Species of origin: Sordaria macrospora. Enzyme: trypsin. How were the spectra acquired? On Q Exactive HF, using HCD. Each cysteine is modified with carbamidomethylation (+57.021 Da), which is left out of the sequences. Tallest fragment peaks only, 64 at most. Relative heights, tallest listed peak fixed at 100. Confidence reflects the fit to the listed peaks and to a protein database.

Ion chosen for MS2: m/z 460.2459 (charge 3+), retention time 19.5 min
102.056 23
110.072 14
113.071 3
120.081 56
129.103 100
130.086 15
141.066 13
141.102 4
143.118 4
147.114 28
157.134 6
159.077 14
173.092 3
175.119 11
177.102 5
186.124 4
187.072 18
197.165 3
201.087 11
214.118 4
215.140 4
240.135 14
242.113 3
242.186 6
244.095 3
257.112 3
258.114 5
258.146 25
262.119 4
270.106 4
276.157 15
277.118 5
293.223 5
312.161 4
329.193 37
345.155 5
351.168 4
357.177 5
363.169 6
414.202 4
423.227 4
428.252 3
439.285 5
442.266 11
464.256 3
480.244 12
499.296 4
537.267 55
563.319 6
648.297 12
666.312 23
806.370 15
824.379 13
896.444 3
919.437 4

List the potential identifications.
LKEAIGTEGGFEK
Match confidence: confident

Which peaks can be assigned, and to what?
* 102.06 = Imm-E
* 120.08 = Imm-F
* 129.10 = y_1-H2O
* 130.09 = y_1-NH3
* 141.07 = internal-GT-H2O
* 147.11 = y_1
* 159.08 = internal-GT
* 173.09 = internal-EA-CO
* 187.07 = internal-EG
* 201.09 = internal-EA
* 242.19 = b_2
* 244.10 = internal-EGG
* 258.15 = y_2-H2O
* 262.12 = internal-GGF
* 276.16 = y_2
* 277.12 = internal-FE
* 423.23 = y_3
* 442.27 = b_4
* 480.24 = y_4
* 537.27 = y_5
* 648.30 = y_6-H2O
* 666.31 = y_6
* 806.37 = y_8-H2O
* 824.38 = y_8
* 919.44 = y_9-H2O

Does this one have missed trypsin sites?
1 altogether: after K2.

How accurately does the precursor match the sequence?
Compared with the calculated m/z (460.2453), the error amounts to +1.4 ppm.